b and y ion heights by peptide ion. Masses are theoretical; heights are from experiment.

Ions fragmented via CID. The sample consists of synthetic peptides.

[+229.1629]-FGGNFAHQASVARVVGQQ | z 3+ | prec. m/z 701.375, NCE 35
332.156(6.5) = y3|343.701(4.8) = y6 2+|377.239(1.6) = b1|431.225(4.8) = y4|472.270(1.6) = y9 2+|480.748(35.5) = b7 2+
491.282(6.5) = b3|507.788(1.6) = y10 2+|530.293(8.1) = y5|544.777(53.2) = b8 2+|571.817(46.8) = y11 2+|580.296(56.5) = b9 2+
605.324(16.1) = b4|623.812(41.9) = b10 2+|640.347(22.6) = y12 2+|673.346(30.6) = b11 2+|675.865(6.5) = y13 2+|686.394(74.2) = y6
708.865(8.1) = b12 2+|749.400(6.5) = y14 2+|752.393(17.7) = b5|757.432(33.9) = y7|786.915(24.2) = b13 2+|806.421(8.1) = y15 2+
823.430(62.9) = b6|836.449(27.4) = b14 2+|856.500(27.4) = y8|885.984(87.1) = b15 2+|914.494(25.8) = b16 2+|943.532(41.9) = y9
960.489(14.5) = b7|978.524(100.0) = b17 2+|1014.569(37.1) = y10|1088.547(1.6) = b8|1142.628(17.7) = y11|1246.617(12.9) = b10
1279.687(3.2) = y12

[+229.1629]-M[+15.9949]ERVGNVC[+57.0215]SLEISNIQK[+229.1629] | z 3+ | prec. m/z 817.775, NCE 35
376.276(45.5) = y1|377.206(18.2) = b1|504.334(54.5) = y2|617.418(27.3) = y3|639.810(18.2) = b9 2+|696.352(18.2) = b10 2+
731.461(45.5) = y4|761.418(100.0) = b4|860.932(18.2) = b13 2+|917.953(54.5) = b14 2+|931.577(27.3) = y6|932.482(9.1) = b6
973.538(9.1) = y15 2+|974.495(54.5) = b15 2+|1038.059(18.2) = y16 2+|1060.620(18.2) = y7

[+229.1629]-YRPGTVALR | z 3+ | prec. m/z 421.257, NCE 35
175.119(25.0) = y1|180.124(1.0) = y3 2+|229.658(4.0) = y4 2+|275.171(6.0) = b2 2+|280.182(1.0) = y5 2+|288.203(8.0) = y2
323.697(4.0) = b3 2+|352.208(4.0) = b4 2+|357.219(7.0) = y7 2+|359.240(33.0) = y3|393.234(3.0) = b1|402.732(11.0) = b5 2+
452.266(18.0) = b6 2+|458.309(17.0) = y4|487.785(100.0) = b7 2+|544.327(37.0) = b8 2+|549.335(2.0) = b2|559.356(12.0) = y5
616.378(8.0) = y6|713.430(12.0) = y7|903.525(1.0) = b6|974.562(5.0) = b7

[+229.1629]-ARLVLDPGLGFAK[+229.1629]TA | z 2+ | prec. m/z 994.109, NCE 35
548.361(2.0) = y3|619.398(2.0) = y4|669.461(1.0) = b4|766.466(1.0) = y5|782.545(2.0) = b5|823.488(3.0) = y6
897.572(100.0) = b6|899.061(36.0) = b13 2+|936.572(2.0) = y7|949.585(3.0) = b14 2+|1090.646(89.0) = y9|1205.673(1.0) = y10